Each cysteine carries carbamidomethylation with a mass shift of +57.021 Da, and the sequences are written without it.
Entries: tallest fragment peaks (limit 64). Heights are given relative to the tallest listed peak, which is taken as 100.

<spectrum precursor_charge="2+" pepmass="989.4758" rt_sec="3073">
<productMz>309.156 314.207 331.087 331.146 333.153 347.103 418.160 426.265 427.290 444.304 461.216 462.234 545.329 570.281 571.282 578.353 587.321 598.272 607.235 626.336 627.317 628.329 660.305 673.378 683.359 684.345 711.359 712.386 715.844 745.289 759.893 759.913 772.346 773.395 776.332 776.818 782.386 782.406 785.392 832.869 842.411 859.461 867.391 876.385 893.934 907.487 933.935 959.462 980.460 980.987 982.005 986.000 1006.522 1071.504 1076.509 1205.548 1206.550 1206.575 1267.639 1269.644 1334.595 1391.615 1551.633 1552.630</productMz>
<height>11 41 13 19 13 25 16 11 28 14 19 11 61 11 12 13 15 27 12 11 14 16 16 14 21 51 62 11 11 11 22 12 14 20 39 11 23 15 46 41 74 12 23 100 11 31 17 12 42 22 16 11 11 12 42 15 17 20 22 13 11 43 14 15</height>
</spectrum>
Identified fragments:
- 627.317: y5
- 684.345: y6 +G
- 785.392: y7 +T
- 842.411: y8 +G
- 1076.509: y10 +SF
- 1205.548: y11 +E
- 1334.595: y12 +E
- 1391.615: y13 +G
- 1551.633: y14 +C
- 776.332: y14++
- 832.869: y15++ +I
- 876.385: y16++ +S
- 314.207: b3 +LIS
- 427.290: b4 +I
- 587.321: b5 +C
- 626.336: b6-H2O
- 980.460: precursor-H2O++
- 347.103: int(CGE)
- 1206.550: y11 isotope
- 1552.630: y14 isotope
Candidate sequences: {"LISICGEESFGTGSDHIR": "confident, 99%"}
Mods: only the fixed ones; Elemental formula: C83H132N24O30S; Monoisotopic mass: 1976.9262 Da; Error: +5.5 ppm; Matched intensity: 47%; Backbone bonds with an ion: 11 of 17; Observed mass: 1976.937 Da

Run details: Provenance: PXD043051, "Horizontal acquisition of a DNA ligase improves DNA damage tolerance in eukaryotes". Sample source (organism): Adineta vaga. Experimental condition: material: whole animal soluble protein extract. Digestion enzyme: trypsin. Mass spectrometer: timsTOF Pro.